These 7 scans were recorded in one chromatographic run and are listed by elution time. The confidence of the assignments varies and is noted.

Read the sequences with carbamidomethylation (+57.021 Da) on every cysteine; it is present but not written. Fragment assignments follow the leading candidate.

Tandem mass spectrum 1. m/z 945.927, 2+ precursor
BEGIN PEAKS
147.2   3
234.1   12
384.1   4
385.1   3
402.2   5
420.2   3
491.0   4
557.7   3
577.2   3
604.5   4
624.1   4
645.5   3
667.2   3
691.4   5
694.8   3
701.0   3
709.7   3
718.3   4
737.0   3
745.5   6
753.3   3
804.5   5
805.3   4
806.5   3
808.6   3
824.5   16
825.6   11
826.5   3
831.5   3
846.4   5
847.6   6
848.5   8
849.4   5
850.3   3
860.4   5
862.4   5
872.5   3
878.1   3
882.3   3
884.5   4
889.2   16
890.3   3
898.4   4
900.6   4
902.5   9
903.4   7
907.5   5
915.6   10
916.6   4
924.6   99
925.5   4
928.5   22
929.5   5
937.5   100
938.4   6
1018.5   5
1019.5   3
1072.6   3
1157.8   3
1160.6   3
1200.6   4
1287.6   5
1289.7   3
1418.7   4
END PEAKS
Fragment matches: 147.2: y_1 +K, 234.1: y_2 +S, 420.2: y_4 +GE, 691.4: y_7 +SPS, 862.4: y_9 +GN, 1018.5: y_10 +R, 1160.6: y_12 +AA, 1289.7: y_13 +E, 645.5: y_13²⁺, 1418.7: y_14 +E, 745.5: y_15²⁺ +A, 860.4: y_17²⁺ +TE, 889.2: y_18²⁺ +G, 1200.6: b_12, 1287.6: b_13 +S, 1072.6: y_11-NH3, 384.1: b_4-H2O, 1019.5: y_10+i
Assignment: [+43.0058]-AGTEAEEAARGNSPSGESK
Posterior probability: 90%
Calculated monoisotopic mass: 1889.8351 Da
From protein: Uncharacterized protein (KEC54_22050, A0A1P8QPY1)
Location: 34-52
Observed mass: 1889.839 Da

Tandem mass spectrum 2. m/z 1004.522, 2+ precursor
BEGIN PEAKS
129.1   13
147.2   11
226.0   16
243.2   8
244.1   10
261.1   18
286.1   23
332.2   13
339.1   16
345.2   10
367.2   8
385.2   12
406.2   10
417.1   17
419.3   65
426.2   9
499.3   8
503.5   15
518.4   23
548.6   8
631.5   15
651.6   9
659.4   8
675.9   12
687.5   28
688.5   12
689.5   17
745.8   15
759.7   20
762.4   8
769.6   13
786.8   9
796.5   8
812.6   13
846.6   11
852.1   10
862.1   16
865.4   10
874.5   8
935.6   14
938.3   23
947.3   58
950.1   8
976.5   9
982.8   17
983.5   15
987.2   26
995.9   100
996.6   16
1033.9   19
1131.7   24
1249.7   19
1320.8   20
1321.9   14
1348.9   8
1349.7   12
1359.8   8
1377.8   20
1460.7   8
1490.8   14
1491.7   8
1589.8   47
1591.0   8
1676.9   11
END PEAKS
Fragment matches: 147.2: y_1 +K, 261.1: y_2 +N, 332.2: y_3 +A, 419.3: y_4 +S, 518.4: y_5 +V, 631.5: y_6 +L, 874.5: y_9 +DGA, 1131.7: y_11 +RT, 1359.8: y_13 +LD, 1460.7: y_14 +T, 812.6: y_15²⁺ +Y, 862.1: y_16²⁺ +V, 947.3: y_18²⁺ +GI, 286.1: b_3 +N[+0.9840]GI, 385.2: b_4 +V, 762.4: b_7 +YTL, 1249.7: b_11, 1377.8: b_13 +GA, 689.5: b_13²⁺, 1490.8: b_14 +L, 1589.8: b_15 +V, 1676.9: b_16 +S, 129.1: y_1-H2O, 243.2: y_2-H2O, 244.1: y_2-NH3, 367.2: b_4-H2O, 1349.7: a_13, 995.9: precursor-H2O²⁺, 1491.7: b_14+i, 1591.0: b_15+i
Assignment: N[+0.9840]GIVYTLDRTDGALVSANK
Posterior probability: 98%
Calculated monoisotopic mass: 2007.0273 Da
Observed mass: 2007.029 Da

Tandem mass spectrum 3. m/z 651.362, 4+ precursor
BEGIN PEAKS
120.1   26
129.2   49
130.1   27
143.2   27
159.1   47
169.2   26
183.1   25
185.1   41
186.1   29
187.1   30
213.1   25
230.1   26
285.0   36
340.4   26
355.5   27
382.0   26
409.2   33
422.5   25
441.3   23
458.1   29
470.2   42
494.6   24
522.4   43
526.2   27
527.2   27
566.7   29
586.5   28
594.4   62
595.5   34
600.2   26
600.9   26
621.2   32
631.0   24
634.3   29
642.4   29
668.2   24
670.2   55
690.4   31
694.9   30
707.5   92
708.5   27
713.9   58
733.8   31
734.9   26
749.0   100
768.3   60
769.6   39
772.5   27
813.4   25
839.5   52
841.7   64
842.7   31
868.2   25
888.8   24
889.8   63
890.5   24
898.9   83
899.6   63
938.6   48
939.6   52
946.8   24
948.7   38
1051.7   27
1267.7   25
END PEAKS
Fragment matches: 768.3: y_7, 839.5: y_8 +A, 938.6: y_9 +V, 1051.7: y_10 +I, 1267.7: y_12 +SE, 634.3: y_12²⁺, 670.2: y_13²⁺ +A, 749.0: y_15²⁺ +AS, 841.7: y_18²⁺ +GGA, 898.9: y_19²⁺ +N[+0.9840], 948.7: y_20²⁺ +V, 594.4: b_6, 707.5: b_7 +L, 668.2: b_15²⁺, 946.8: b_21²⁺, 129.2: y_1-H2O, 169.2: b_2-NH3, 690.4: b_7-NH3, 708.5: b_7+i
Assignment: GKPIVVLVN[+0.9840]GGAASASEIVAGALQDHK
Posterior probability: 50%
Observed mass: 2601.419 Da

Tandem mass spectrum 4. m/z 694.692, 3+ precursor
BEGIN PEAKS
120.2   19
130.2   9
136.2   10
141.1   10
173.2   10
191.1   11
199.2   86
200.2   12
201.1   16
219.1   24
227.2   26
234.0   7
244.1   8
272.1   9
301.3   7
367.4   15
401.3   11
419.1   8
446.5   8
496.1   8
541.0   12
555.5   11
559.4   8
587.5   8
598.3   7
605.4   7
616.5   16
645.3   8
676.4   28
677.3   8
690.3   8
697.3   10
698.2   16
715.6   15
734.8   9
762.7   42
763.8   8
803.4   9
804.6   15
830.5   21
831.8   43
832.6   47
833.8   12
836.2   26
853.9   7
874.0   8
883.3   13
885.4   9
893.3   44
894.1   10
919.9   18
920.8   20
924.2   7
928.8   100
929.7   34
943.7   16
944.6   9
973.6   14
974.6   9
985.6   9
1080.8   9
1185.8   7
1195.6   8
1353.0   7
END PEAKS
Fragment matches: 715.6: y_7, 830.5: y_8 +D, 943.7: y_9 +I, 1080.8: y_10 +H, 541.0: y_10²⁺, 1195.6: y_11 +D, 676.4: y_13²⁺ +GV, 762.7: y_15²⁺ +GN[+0.9840], 836.2: y_16²⁺ +F, 893.3: y_17²⁺ +N, 928.8: y_18²⁺ +A, 227.2: b_2 +LI, 559.4: b_5 +ANF, 199.2: a_2, 616.5: y_6 or b_6, 120.2: immonium F, 944.6: y_9+i
Assignment: LIANFGN[+0.9840]GVDHIDVAGALER
Posterior probability: 95%
Calculated monoisotopic mass: 2081.0542 Da
From protein: D-glycerate dehydrogenase (BK022_06510, A0A1S1P7U0)
Location: 76-95
Observed mass: 2081.054 Da

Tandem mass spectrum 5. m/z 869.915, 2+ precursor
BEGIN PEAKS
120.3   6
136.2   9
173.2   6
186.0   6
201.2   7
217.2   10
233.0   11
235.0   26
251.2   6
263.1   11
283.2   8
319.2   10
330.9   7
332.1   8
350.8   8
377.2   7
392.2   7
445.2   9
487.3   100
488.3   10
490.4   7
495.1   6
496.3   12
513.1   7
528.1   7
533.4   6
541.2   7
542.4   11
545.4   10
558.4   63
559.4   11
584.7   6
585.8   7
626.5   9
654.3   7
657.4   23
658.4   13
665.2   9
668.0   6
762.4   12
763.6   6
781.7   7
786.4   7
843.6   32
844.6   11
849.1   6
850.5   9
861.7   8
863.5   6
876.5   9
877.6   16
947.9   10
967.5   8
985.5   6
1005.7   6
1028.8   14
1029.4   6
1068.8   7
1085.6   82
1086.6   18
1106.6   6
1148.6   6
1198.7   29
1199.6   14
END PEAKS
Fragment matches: 319.2: y_3 +SGR, 487.3: y_5 +PA, 558.4: y_6 +A, 657.4: y_7 +V, 843.6: y_8 +W, 1028.8: y_10 +GQ, 1085.6: y_11 +G, 1198.7: y_12 +I, 541.2: b_4, 654.3: b_5 +I, 377.2: b_3-NH3, 251.2: a_2, 120.3: immonium F, 488.3: y_5+i, 559.4: y_6+i, 844.6: y_8+i, 1086.6: y_11+i, 1199.6: y_12+i
Assignment: YDN[+0.9840]FIGGQWVAPASGR
Posterior probability: 90%
Calculated monoisotopic mass: 1737.8111 Da
From protein: Aldehyde dehydrogenase (aldA, A0A1S1P1Q5)
Location: 20-35
Observed mass: 1737.815 Da

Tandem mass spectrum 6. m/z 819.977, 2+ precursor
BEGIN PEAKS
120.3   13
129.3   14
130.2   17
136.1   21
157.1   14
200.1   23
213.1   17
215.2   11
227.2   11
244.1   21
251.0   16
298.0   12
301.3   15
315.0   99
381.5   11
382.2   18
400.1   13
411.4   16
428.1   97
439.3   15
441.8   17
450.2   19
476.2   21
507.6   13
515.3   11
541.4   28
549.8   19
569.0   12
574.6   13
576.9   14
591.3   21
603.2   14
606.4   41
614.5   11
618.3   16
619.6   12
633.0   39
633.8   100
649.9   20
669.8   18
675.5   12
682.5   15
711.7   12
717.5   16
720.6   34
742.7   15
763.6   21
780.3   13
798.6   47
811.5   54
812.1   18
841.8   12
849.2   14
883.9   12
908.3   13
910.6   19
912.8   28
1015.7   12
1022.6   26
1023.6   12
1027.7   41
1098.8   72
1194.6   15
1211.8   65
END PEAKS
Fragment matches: 244.1: y_2 +PK, 301.3: y_3 +G, 515.3: y_5 +TL, 614.5: y_6 +V, 742.7: y_7 +K, 841.8: y_8 +V, 912.8: y_9 +A, 1027.7: y_10 +D, 1098.8: y_11 +A, 1211.8: y_12 +L, 606.4: y_12²⁺, 720.6: y_14²⁺ +DI, 200.1: b_2 +[+43.0058]-GV, 315.0: b_3 +D, 428.1: b_4 +I, 541.4: b_5 +L, 798.6: b_8 +ADA, 129.3: y_1-H2O, 130.2: y_1-NH3, 227.2: y_2-NH3
Assignment: [+43.0058]-GVDILADAVKVTLGPK
Posterior probability: 90%
Calculated monoisotopic mass: 1637.9352 Da
Observed mass: 1637.939 Da

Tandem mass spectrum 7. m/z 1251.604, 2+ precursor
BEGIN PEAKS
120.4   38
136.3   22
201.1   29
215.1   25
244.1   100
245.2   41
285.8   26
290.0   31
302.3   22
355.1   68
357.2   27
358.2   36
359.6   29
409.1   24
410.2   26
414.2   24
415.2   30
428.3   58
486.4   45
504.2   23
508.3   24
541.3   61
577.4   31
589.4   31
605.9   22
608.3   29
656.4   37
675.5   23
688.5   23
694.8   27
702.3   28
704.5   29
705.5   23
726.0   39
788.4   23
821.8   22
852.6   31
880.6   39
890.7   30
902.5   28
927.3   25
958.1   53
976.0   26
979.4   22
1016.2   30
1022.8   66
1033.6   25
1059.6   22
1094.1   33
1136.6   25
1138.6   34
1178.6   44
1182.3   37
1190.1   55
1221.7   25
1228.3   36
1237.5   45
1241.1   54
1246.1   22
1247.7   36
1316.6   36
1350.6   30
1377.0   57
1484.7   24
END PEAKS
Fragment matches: 244.1: y_2 +PK, 357.2: y_3 +L, 414.2: y_4 +G, 577.4: y_5 +Y, 852.6: y_8 +M[+15.9949]GA, 1022.8: y_10 +AV, 1484.7: y_14, 215.1: b_2 +TL, 504.2: b_5 +TGM, 688.5: b_7 +IA, 355.1: b_4-H2O, 486.4: b_5-H2O, 589.4: a_6, 120.4: immonium F, 136.3: immonium Y
Assignment: TLTGMIADDVEAFDAVM[+15.9949]GAYGLPK picked at isotope +1
Posterior probability: 90%
Calculated monoisotopic mass: 2500.1866 Da
Observed mass: 2501.193 Da (M+1 peak)

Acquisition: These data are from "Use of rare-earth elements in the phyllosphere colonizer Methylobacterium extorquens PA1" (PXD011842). The sample analysed here came from Methylorubrum extorquens PA1. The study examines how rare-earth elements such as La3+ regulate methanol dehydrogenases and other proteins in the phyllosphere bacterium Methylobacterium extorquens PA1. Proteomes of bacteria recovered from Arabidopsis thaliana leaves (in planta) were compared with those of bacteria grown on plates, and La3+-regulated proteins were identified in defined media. Protein digestion was performed with trypsin. Spectra were acquired by HCD fragmentation; the instrument was Orbitrap Fusion. Fragment tolerance: 0.5 m/z.